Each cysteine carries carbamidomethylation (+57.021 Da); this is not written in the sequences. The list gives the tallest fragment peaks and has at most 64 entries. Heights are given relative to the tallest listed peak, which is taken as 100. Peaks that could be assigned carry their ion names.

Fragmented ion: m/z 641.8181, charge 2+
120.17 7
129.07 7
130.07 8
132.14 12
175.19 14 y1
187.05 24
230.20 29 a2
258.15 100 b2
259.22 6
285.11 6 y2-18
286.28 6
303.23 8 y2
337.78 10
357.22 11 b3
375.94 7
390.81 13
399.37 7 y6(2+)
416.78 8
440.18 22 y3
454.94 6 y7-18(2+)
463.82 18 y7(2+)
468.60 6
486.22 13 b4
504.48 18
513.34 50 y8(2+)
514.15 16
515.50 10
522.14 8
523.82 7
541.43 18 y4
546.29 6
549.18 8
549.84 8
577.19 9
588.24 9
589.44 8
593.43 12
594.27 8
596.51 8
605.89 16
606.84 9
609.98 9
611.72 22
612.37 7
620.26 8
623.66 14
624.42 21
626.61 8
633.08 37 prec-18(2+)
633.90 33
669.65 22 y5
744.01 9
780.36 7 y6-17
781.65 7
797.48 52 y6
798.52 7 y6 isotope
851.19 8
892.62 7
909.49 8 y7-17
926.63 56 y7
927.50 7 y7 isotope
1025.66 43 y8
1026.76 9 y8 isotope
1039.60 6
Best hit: AWVEQQTHQR
P(correct): 99%
Modifications: none; Formula: C55H83N19O17; Error: +0.2 ppm; Observed mass: 1281.622 Da

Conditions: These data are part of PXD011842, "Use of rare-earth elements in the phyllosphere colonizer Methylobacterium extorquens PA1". Organism: Methylorubrum extorquens PA1. Experimental condition: strain: PA1; material: bacterial cells. Protease for the digest: trypsin. Note that the data were acquired on Orbitrap Fusion with HCD fragmentation. Fragment m/z values are accurate only to about 0.5.